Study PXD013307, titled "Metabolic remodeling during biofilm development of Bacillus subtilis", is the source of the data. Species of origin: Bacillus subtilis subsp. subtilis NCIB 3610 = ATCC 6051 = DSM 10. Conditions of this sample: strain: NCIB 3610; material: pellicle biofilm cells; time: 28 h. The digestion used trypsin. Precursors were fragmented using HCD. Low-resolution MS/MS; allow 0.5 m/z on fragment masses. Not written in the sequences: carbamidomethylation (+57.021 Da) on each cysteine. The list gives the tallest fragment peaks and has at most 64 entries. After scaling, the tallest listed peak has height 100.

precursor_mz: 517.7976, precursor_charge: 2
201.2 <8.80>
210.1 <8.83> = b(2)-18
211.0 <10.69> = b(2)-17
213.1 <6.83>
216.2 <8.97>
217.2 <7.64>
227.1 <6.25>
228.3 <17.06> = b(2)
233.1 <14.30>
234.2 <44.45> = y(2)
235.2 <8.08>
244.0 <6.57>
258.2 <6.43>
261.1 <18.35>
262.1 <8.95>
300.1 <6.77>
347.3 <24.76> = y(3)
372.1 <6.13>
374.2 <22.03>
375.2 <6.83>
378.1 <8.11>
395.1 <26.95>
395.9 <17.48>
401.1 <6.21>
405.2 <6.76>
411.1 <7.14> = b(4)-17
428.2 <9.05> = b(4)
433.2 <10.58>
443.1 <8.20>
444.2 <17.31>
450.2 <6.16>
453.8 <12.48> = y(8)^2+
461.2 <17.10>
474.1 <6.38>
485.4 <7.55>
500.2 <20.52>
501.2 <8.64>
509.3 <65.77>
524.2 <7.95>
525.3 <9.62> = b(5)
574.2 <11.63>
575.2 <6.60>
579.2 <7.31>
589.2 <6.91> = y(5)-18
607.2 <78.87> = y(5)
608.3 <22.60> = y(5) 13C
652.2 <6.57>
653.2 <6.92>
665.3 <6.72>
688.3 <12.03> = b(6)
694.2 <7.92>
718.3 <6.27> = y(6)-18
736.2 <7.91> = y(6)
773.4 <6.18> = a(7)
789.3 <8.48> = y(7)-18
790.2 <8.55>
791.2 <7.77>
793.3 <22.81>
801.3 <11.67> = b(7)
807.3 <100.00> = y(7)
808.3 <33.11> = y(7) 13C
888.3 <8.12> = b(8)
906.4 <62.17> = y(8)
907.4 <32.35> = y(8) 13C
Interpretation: KVAEPYLSK, 0.99
Calculated monoisotopic mass: 1033.5808 Da; Matched intensity: 53%; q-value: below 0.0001; Protein: Signal peptidase I T (sipT, P71013); Residues: 116-124; Precursor neutral mass: 1033.581 Da